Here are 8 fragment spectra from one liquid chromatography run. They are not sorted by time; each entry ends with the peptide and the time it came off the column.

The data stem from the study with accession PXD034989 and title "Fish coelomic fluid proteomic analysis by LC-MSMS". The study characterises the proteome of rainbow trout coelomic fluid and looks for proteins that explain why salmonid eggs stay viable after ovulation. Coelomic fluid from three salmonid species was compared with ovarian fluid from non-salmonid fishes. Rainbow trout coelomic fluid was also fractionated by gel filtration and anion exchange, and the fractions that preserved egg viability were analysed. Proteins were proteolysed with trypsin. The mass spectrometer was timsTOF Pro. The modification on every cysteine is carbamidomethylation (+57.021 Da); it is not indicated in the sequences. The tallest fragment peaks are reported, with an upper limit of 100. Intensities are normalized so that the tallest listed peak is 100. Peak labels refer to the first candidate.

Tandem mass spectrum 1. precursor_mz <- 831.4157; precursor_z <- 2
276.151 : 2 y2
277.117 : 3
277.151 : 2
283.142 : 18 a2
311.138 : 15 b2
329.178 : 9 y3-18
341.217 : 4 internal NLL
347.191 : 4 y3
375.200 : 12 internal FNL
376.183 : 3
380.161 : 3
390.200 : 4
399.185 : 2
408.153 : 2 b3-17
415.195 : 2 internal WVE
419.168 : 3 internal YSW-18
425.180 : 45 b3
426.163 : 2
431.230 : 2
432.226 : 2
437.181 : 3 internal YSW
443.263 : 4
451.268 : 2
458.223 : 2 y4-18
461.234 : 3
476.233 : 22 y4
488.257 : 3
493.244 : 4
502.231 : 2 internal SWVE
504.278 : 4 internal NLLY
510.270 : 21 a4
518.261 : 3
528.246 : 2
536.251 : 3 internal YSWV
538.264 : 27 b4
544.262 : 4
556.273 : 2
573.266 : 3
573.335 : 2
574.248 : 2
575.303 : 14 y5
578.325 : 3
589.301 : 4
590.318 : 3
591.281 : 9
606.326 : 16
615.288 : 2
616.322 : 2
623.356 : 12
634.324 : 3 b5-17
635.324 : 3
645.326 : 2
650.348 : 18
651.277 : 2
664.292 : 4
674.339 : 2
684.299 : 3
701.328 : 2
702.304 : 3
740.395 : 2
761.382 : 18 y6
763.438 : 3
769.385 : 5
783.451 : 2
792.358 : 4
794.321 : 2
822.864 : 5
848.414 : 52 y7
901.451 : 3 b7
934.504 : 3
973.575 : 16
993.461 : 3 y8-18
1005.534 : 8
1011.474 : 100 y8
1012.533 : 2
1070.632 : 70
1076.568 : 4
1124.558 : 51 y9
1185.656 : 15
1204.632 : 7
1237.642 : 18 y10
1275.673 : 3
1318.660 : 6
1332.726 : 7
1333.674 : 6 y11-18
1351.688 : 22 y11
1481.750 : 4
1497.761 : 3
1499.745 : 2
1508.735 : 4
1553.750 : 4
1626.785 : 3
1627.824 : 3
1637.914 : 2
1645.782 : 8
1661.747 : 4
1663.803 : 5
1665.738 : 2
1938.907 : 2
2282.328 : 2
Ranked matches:
1. YFNLLYSWVEAEK (confidence 0.99)
Apparently also in the isolation window: TNLFDPPIIAQYIR (2+, m/z 830.96): 451.268 (y3) | 763.438 (y6) | 973.575 (y8) | 1070.632 (y9) | 1185.656 (y10) | 1332.726 (y11)
Elution time: 91.4 minutes

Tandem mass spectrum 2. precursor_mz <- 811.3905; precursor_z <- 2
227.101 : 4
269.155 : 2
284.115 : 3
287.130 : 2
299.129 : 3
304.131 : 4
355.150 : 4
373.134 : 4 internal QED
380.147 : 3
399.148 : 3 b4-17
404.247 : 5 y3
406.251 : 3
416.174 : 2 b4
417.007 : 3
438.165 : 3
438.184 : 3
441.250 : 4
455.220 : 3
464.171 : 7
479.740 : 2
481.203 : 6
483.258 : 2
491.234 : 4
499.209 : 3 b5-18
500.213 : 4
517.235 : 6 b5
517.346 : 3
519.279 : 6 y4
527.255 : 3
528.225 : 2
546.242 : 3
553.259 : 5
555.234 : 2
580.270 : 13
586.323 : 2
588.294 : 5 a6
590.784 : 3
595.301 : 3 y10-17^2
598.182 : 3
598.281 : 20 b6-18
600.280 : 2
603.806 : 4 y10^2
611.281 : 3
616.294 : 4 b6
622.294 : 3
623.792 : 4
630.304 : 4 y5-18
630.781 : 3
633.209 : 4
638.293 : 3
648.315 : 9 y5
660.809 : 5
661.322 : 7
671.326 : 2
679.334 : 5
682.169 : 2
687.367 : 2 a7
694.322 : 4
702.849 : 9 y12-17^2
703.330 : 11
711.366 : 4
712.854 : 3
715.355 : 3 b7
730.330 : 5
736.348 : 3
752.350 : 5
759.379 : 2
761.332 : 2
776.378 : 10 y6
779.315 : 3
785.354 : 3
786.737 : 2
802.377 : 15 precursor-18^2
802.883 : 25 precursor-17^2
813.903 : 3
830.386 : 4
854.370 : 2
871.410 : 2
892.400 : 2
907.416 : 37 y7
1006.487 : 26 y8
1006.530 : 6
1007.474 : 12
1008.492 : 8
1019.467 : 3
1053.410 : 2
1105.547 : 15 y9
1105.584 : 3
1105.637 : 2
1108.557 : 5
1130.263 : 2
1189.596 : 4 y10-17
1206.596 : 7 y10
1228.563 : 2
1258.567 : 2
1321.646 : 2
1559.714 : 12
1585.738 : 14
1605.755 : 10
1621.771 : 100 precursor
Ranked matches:
1. EATNTVVMQEDEKK (confidence 0.99)
Elution time: 14.3 minutes

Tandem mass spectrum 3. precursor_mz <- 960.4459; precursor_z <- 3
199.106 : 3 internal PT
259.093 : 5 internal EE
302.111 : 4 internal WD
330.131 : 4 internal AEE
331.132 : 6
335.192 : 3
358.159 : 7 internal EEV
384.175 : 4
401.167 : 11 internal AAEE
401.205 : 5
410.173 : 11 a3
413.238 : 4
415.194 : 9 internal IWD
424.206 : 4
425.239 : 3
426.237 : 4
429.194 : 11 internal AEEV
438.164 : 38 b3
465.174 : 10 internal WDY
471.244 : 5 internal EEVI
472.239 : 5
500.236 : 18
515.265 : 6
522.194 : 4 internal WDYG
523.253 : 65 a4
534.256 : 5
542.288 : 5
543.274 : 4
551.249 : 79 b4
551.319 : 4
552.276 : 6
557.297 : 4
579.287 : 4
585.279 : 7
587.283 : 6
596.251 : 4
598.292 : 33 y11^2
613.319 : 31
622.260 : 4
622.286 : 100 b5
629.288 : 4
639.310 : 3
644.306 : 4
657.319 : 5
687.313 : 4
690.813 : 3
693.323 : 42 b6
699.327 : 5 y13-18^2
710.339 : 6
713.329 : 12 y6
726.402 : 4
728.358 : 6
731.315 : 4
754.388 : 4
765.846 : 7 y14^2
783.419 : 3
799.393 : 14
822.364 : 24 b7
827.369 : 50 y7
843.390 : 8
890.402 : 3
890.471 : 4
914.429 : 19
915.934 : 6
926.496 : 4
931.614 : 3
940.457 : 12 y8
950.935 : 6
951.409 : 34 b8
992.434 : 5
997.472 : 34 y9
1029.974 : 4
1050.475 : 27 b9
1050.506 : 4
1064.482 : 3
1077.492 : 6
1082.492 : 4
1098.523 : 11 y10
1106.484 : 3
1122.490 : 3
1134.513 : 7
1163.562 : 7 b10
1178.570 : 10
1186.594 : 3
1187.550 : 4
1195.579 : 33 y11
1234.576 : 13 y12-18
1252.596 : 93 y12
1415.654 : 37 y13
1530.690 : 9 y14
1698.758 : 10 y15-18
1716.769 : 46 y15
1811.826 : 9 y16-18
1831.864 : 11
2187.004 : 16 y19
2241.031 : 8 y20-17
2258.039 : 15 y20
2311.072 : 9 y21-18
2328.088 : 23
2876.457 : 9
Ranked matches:
1. [-17.0265]-QYYIAAEEVIWDYGPTGINQYSGMK (confidence 0.99)
Elution time: 98.2 minutes

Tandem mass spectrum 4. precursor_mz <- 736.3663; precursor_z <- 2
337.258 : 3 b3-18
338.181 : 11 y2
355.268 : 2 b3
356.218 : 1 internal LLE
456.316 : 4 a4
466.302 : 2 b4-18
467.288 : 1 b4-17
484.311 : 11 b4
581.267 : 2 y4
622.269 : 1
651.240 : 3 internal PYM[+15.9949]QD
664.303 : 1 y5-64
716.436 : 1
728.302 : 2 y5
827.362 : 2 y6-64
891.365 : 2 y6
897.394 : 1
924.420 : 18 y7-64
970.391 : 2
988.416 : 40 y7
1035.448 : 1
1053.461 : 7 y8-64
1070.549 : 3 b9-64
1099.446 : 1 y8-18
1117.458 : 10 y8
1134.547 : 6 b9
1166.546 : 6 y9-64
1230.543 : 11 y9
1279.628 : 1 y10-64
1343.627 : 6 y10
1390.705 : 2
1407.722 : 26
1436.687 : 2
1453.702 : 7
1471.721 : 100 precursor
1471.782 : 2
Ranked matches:
1. KLLEPYM[+15.9949]QDYR (confidence 0.99)
Elution time: 31.2 minutes

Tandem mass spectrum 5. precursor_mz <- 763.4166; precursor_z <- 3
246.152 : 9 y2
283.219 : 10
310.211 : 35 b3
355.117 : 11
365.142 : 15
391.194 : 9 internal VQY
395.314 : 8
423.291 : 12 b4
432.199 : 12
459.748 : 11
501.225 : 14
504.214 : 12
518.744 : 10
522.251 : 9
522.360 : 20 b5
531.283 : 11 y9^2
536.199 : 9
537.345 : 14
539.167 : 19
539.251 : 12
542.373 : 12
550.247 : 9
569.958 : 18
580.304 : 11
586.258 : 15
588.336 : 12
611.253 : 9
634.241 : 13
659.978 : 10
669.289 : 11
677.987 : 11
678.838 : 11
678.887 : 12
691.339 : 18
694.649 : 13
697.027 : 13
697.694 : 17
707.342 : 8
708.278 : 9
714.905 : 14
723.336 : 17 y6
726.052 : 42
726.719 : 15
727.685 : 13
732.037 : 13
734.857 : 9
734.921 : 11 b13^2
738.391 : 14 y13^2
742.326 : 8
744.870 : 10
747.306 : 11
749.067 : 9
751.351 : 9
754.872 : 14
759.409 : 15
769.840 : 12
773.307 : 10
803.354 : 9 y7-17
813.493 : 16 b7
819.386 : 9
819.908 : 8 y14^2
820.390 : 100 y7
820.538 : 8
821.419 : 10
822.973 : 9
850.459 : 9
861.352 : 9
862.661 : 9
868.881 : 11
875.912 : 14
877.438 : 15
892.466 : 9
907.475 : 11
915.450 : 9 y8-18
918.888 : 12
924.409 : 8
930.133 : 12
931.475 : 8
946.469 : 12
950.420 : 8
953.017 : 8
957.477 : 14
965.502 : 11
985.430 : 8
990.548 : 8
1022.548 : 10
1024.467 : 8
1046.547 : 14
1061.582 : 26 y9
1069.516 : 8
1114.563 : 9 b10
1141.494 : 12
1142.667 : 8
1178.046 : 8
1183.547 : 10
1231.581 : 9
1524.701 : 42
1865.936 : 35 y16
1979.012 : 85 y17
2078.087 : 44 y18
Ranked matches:
1. LPVIVQYADDIKLPTNFDAR (confidence 0.99)
Elution time: 86.7 minutes

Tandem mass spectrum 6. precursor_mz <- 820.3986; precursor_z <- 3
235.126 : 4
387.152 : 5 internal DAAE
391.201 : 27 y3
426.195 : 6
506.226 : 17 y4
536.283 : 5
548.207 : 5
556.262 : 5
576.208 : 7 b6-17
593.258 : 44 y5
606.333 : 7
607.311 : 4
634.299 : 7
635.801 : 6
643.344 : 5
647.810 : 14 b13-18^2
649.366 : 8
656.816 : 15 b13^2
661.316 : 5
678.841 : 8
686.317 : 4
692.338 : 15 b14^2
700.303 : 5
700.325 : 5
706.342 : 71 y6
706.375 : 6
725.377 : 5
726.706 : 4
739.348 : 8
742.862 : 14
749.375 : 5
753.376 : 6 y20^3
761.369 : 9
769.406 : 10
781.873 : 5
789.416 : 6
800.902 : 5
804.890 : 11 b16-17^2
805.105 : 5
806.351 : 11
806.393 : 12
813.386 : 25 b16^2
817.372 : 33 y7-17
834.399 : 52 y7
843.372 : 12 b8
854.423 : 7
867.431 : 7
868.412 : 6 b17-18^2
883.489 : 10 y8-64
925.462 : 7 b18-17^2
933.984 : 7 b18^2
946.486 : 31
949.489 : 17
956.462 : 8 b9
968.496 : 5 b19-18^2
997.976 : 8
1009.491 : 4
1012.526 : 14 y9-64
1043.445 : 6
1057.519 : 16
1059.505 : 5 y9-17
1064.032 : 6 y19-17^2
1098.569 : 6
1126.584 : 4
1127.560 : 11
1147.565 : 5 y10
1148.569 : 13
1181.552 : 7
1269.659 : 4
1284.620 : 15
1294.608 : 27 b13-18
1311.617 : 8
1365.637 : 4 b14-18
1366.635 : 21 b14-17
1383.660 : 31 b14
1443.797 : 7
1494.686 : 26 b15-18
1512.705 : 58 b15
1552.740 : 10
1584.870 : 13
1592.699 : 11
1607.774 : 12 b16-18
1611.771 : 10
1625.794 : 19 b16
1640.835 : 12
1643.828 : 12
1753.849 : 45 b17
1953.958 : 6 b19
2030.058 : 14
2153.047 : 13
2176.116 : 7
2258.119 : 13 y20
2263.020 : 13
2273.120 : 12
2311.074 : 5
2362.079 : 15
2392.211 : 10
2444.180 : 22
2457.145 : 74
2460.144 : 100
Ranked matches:
1. GGSNNYLHIGIDAAELQISDPM[+15.9949]K (confidence 0.99)
Elution time: 74.2 minutes

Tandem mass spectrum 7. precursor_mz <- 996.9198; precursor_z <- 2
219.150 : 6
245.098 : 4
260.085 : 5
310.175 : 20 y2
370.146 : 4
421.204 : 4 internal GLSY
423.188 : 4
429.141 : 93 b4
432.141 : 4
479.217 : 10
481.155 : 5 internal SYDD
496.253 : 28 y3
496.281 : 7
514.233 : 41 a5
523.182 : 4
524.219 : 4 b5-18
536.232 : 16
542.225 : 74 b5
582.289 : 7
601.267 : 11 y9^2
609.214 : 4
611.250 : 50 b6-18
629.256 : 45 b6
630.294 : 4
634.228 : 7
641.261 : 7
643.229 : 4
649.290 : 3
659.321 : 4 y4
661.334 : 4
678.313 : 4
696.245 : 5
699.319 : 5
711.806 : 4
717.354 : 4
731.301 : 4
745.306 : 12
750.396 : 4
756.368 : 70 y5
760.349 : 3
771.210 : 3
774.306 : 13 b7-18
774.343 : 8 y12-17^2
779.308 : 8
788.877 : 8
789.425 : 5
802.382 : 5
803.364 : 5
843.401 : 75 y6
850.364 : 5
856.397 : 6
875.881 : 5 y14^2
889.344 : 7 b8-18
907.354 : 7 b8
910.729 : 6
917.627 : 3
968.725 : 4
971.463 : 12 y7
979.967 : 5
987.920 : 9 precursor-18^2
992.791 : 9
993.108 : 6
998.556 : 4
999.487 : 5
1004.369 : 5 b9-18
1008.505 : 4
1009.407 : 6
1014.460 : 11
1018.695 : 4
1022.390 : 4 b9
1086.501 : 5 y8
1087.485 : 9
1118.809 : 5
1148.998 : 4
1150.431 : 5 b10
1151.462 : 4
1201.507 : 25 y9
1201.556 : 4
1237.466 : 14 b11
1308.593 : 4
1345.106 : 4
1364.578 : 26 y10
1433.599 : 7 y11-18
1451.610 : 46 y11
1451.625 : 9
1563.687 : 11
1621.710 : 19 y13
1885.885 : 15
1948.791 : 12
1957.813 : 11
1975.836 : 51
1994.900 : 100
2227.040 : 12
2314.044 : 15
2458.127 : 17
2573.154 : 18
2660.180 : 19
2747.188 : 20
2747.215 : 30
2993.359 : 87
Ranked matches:
1. [-17.0265]-QMEGLSYDDQSPYWYK (confidence 0.99)
Elution time: 79.5 minutes

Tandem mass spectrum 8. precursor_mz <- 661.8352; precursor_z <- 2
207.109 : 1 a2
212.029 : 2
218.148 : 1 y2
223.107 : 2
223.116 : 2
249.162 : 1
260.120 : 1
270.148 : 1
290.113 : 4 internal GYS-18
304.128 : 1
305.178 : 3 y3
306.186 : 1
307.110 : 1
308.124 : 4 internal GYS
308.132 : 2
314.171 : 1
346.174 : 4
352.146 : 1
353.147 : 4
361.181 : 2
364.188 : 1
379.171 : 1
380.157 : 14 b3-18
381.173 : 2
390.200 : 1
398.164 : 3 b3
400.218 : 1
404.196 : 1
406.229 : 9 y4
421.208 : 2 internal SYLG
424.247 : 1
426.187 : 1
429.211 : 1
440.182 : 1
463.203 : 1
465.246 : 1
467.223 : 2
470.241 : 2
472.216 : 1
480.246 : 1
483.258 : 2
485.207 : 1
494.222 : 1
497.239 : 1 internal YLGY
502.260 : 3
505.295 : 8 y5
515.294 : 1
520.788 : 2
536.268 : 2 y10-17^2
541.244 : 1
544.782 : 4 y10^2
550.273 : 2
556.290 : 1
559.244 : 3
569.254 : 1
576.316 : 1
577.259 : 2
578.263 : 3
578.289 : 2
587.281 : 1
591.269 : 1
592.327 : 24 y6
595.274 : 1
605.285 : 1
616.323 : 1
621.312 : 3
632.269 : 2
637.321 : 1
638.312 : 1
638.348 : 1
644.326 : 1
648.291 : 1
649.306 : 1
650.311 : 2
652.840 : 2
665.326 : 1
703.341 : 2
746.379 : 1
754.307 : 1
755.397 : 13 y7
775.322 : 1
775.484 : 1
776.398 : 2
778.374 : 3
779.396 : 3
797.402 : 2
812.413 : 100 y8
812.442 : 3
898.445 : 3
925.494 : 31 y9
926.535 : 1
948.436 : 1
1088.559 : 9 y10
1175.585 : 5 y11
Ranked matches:
1. FSYLGYSVTSAK (confidence 0.99)
Elution time: 56.4 minutes